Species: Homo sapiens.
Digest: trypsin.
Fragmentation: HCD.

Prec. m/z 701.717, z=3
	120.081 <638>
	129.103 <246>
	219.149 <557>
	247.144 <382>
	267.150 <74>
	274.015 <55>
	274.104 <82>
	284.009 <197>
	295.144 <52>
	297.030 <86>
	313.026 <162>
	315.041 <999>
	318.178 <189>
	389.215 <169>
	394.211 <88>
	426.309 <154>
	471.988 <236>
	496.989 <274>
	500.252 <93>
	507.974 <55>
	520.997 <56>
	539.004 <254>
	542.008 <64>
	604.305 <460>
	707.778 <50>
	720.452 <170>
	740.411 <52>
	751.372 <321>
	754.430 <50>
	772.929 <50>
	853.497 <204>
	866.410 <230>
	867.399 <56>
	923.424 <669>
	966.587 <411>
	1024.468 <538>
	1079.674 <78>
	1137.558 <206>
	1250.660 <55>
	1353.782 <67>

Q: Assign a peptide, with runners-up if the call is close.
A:
  VFFFKALLLTGDFSQAGNK: confident

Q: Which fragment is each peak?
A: 120.081 is immonium F | 129.103 is y1-H2O | 219.149 is a2 | 247.144 is b2 | 267.150 is int. FF-CO | 274.104 is int. TGD | 295.144 is int. FF | 318.178 is y3 | 389.215 is y4 | 394.211 is b3 | 426.309 is int. KALL | 500.252 is y5-NH3 | 604.305 is y6 | 740.411 is b6 | 751.372 is y7 | 772.929 is y15-H2O++ | 853.497 is b7 | 866.410 is y8 | 923.424 is y9 | 966.587 is b8 | 1024.468 is y10 | 1079.674 is b9 | 1137.558 is y11 | 1250.660 is y12

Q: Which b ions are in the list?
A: b2, b3, b6, b7, b8 and b9.

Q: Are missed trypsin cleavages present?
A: Cleavage was missed after K5, for a total of 1.